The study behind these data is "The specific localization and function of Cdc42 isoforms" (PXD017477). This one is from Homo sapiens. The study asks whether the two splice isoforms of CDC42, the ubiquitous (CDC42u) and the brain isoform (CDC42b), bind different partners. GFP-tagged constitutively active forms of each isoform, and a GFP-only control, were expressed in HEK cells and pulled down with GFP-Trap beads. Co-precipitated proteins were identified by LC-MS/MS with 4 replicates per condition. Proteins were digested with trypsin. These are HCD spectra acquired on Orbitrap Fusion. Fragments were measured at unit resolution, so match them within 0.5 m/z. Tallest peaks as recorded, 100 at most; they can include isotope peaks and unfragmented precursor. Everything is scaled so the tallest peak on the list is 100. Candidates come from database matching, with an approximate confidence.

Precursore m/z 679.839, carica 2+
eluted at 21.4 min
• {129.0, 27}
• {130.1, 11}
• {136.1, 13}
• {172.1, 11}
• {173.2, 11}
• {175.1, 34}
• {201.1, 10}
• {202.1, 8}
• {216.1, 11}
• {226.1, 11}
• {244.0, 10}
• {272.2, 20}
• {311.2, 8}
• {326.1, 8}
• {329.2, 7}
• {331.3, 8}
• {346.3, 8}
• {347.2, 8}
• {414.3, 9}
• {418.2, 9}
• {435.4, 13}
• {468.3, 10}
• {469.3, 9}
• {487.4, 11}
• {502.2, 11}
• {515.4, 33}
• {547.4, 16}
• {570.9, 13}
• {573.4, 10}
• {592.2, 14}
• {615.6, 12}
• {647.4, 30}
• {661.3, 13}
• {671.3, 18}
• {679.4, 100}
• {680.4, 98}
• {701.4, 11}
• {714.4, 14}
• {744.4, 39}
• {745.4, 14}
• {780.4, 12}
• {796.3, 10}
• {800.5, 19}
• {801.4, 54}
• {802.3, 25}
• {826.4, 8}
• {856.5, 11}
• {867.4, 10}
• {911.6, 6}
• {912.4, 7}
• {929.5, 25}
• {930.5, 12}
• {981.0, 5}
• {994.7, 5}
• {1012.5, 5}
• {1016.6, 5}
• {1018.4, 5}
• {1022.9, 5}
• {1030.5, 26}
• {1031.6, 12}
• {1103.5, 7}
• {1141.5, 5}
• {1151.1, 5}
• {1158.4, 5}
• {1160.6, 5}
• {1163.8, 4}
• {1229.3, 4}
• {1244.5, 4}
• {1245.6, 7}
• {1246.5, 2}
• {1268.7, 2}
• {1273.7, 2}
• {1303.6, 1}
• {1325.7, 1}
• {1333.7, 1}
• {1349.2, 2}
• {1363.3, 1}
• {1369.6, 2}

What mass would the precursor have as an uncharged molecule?
Neutral mass: 1357.663 Da; formula: (m/z − 1.00728) × 2.

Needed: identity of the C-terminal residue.
Residue: arginine (R).

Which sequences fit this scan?
EGGWQNEARRR (confidence 98%)

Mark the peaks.
y6 801.4, y1 175.1, y7 929.5, y6 isotope 802.3, p-H2O++ 671.3, y7 isotope 930.5, y10++ 615.6, a3 216.1, b3-H2O 226.1, y3 487.4, b3 244.0, y2 331.3, y7-NH3 912.4

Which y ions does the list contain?
y1, y2, y3, y6, y7 and y10.

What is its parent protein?
SH3 and multiple ankyrin repeat domains protein 1 (SHANK1, Q9Y566), residues 1243 to 1253.

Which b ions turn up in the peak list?
b3.